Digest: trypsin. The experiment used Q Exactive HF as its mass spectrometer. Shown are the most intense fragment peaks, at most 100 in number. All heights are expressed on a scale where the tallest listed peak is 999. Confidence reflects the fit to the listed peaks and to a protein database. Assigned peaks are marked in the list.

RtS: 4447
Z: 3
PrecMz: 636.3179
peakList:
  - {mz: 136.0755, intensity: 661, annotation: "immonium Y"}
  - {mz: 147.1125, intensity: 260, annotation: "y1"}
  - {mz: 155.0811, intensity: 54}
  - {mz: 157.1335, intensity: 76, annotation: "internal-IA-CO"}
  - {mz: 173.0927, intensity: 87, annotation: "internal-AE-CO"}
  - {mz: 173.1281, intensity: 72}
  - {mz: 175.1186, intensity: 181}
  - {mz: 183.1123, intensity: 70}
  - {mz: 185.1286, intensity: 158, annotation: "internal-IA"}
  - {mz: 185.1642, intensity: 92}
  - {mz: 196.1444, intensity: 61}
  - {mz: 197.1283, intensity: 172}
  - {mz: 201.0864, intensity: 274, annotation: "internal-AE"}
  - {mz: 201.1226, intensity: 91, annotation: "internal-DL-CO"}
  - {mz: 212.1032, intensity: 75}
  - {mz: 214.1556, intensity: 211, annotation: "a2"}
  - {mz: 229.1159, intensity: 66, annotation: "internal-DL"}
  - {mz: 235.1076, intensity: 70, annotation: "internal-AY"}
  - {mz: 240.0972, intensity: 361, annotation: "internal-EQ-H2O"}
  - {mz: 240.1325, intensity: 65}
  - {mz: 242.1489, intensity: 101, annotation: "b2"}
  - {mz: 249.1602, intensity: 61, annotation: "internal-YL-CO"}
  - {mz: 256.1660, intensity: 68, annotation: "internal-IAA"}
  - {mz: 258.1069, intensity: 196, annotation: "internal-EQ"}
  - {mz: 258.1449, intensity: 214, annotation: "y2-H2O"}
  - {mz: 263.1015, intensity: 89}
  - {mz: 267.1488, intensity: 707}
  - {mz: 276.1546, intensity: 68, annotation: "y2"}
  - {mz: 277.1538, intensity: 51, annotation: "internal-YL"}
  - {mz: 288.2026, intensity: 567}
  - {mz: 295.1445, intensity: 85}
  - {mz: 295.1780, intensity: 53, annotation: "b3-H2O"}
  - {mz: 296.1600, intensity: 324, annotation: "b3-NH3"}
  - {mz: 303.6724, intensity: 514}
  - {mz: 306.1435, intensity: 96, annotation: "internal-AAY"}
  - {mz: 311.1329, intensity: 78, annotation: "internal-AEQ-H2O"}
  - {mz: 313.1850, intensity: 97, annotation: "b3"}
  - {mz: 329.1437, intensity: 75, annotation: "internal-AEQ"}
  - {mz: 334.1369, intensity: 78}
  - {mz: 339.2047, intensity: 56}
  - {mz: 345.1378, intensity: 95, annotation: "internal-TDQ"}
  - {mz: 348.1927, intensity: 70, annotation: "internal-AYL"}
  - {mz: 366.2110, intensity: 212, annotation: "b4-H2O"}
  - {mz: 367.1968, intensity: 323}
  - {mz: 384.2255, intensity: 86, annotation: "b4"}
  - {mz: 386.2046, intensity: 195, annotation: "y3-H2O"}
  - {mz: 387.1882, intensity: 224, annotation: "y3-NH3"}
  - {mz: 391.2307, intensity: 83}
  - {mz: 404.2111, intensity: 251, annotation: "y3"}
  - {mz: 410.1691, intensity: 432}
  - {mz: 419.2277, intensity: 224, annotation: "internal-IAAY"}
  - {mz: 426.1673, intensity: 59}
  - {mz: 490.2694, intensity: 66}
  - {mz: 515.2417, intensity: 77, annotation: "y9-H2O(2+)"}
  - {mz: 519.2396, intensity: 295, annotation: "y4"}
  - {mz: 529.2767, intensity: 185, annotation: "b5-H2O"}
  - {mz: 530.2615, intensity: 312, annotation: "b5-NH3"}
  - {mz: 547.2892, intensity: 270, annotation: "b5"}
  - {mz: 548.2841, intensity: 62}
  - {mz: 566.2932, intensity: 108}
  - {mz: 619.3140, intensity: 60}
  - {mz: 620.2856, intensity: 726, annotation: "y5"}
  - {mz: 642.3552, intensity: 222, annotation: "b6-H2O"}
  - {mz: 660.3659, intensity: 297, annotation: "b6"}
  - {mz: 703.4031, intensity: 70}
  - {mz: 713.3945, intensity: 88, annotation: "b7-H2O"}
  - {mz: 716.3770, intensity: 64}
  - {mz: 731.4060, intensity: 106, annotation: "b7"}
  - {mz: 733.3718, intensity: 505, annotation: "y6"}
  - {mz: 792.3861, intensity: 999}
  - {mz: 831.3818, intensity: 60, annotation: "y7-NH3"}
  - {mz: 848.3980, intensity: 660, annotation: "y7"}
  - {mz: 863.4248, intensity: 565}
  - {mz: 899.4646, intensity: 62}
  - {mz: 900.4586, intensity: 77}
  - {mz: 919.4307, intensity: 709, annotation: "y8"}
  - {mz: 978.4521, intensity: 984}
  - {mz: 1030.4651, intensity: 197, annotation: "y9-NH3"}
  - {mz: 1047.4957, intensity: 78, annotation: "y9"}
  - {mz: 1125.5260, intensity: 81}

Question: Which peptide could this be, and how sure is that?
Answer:
1) QIAAYLAEQADLTDQEK (99%)

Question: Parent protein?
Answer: Glycine--tRNA ligase beta subunit (glyS, Q8CWY5), residues 366 to 382.